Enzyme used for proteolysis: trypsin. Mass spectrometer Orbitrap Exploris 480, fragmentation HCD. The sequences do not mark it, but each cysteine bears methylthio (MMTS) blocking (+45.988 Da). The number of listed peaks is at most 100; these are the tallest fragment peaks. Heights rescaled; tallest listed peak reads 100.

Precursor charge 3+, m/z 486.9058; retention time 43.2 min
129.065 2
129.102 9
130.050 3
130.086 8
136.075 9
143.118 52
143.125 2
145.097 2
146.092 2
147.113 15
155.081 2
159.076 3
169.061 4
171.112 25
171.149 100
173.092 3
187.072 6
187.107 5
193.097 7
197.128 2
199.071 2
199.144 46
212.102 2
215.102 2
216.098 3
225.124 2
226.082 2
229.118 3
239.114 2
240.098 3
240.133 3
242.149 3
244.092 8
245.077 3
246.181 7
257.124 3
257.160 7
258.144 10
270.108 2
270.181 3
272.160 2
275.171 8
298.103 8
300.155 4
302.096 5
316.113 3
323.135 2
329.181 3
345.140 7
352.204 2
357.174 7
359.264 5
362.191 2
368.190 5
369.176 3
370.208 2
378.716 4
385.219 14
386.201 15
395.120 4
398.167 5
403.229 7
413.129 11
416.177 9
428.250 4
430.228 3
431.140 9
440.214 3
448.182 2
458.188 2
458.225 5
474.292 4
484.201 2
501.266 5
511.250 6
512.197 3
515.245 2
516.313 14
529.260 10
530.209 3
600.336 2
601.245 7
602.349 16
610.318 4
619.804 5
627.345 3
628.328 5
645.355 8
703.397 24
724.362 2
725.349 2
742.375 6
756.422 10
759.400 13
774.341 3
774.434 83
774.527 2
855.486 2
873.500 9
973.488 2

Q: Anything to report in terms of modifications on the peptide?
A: No, nothing to report.

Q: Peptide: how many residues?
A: Its length is 13 residues.

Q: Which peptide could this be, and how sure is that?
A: AVEGEDVNEIQQK - 0.99

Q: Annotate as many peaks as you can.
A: 147.113 = y1 | 275.171 = y2 | 403.229 = y3 | 516.313 = y4 | 645.355 = y5 | 759.400 = y6 | 973.488 = y8 | 171.112 = b2 | 300.155 = b3 | 357.174 = b4 | 601.245 = b6 | 129.102 = y1-H2O | 130.086 = y1-NH3 | 257.160 = y2-H2O | 258.144 = y2-NH3 | 385.219 = y3-H2O | 386.201 = y3-NH3 | 627.345 = y5-H2O | 628.328 = y5-NH3 | 742.375 = y6-NH3 | 143.118 = a2 | 272.160 = a3 | 329.181 = a4 | 298.103 = int(EGE-H2O) | 302.096 = int(GED) | 316.113 = int(EGE) | 370.208 = int(IQQ) | 431.140 = int(EGED) | 458.188 = int(EDVN)

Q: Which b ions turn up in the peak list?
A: b2, b3, b4 and b6.